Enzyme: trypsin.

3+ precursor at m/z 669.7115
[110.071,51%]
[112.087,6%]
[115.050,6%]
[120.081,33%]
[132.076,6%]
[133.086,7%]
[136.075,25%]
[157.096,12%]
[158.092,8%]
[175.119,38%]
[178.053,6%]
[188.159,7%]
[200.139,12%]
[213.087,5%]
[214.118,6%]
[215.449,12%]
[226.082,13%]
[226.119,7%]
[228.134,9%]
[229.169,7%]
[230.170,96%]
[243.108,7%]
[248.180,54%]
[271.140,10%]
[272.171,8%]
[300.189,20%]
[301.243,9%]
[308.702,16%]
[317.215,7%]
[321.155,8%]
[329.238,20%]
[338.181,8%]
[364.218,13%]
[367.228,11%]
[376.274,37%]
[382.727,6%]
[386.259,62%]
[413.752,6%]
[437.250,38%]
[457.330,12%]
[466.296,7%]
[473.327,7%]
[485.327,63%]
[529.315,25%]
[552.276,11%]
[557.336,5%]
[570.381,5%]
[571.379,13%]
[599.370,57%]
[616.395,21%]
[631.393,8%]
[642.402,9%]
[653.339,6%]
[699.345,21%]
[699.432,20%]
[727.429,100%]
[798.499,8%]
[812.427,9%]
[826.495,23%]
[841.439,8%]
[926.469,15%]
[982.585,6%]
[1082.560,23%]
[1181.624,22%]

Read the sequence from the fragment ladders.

The precursor ion at m/z 669.7115 carries charge 3+, so its neutral mass is 2006.113 Da.

y ions: C-terminus first, starting mass water plus a proton (19.018):
y1 175.119: +156.101 = R
y2 338.181: +163.062 = Y
y3 437.250: +99.069 = V
y4 552.276: +115.026 = D
y5 699.345: +147.069 = F
y6 812.427: +113.082 = L/I
y7 926.469: +114.042 = N
y? 1082.560: +156.091 = a gap that fits R, or G + V (order open)
y? 1181.624: +99.064 = V
From the final y ion to the whole peptide (MH+): 825.50 = an open gap

b ladder, read from the N-terminal end, beginning with a proton (1.007):
b1 329.238: +328.231 = V with the terminal +229.16
b2 386.259: +57.021 = G
b3 485.327: +99.068 = V
b4 599.370: +114.043 = N
b5 727.429: +128.059 = Q
b6 826.495: +99.066 = V
b? 982.585: +156.090 = a gap that fits R, or G + V (order open)

The complement of y 1082.560 lies 57.02 from b 982.585: G
The complement of y 926.469 lies 99.07 from b 982.585: V

(tmt)-VGVNQVVGVNLFDVYR matches; calculated mass 2006.115 Da. The masses do not tell L from I, so that choice is not read from the ladders.

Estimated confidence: 99%
Fragment ions:
- 175.12: y1
- 338.18: y2
- 437.25: y3
- 552.28: y4
- 699.35: y5
- 812.43: y6
- 926.47: y7
- 1082.56: y9
- 1181.62: y10
- 329.24: b1
- 386.26: b2
- 485.33: b3
- 599.37: b4
- 727.43: b5
- 826.50: b6
- 982.59: b8
- 158.09: y1-NH3
- 321.16: y2-NH3
- 301.24: a1
- 457.33: a3
- 571.38: a4
- 699.43: a5
- 798.50: a6
- 157.10: internal-GV
- 200.14: internal-QV-CO
- 214.12: internal-VN
- 228.13: internal-QV
- 243.11: internal-NQ
- 271.14: internal-GVN
- 112.09: Imm-R-NH3
- 120.08: Imm-F
- 136.08: Imm-Y
- 230.17: whole tag